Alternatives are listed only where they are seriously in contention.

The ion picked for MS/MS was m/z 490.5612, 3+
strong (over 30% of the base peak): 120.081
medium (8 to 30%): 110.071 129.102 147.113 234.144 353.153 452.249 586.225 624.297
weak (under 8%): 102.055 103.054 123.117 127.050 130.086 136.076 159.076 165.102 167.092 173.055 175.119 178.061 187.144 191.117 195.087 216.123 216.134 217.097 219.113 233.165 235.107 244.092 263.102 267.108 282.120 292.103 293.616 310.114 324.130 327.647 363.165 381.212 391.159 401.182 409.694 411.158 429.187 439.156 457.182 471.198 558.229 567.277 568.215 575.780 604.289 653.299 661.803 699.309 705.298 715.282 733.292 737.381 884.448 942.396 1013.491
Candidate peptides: not identified
Observed mass: 1468.662 Da

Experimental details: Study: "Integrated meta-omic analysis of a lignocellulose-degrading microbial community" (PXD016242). Sample details: organism: SEM1b microbial consortium (Ruminiclostridium thermocellum, Coprothermobacter proteolyticus, Methanothermobacter thermautotrophicus and others); material: cells from culture; medium: spruce cellulose medium; time: 18 h. Digested with trypsin. The spectra come from Q Exactive, and fragmentation was by HCD.